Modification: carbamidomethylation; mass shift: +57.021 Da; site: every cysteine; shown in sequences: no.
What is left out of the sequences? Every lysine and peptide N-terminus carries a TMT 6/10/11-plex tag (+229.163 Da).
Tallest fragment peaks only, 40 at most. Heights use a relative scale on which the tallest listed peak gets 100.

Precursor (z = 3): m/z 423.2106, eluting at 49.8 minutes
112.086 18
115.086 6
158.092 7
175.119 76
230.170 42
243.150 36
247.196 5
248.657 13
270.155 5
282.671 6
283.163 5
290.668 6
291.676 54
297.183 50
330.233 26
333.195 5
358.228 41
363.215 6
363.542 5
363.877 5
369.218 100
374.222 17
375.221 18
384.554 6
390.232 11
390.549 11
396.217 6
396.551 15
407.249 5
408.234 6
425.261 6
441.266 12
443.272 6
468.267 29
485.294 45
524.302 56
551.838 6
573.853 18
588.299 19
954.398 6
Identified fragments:
y1: 175.119
y4: 485.294
y4^2: 243.150
y5^2: 291.676
b1: 358.228
y1-NH3: 158.092
y4-NH3: 468.267
y5-NH3^2: 283.163
y6-H3PO4^2: 333.195
b2-CH4SO: 441.266
b3-H3PO4: 588.299
a1: 330.233
parent-H3PO4^3: 390.549
internal-PPGR: 408.234
Imm-R-NH3: 112.086
tag ion: 230.170
Top hit: QM[+15.9949]T[+79.9663]PPGRR
Match probability: 99%
Modified residues: oxidation on M2 and phosphorylation on T3 | Formula: C46[13C]4H88N16[15N]O17PS | Calculated monoisotopic mass: 1266.6107 Da | Explained intensity: 53% | Bond coverage: 4 of 7 | Protein match: Uncharacterized protein (CHLRE_02g084150v5, A0A2K3E0P6) | Residues: 2052-2059 | Measured neutral mass: 1266.610 Da

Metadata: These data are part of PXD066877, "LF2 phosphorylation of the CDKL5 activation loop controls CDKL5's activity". The biological material was derived from Chlamydomonas reinhardtii. The proteins were cleaved with trypsin. Fragmentation used: HCD.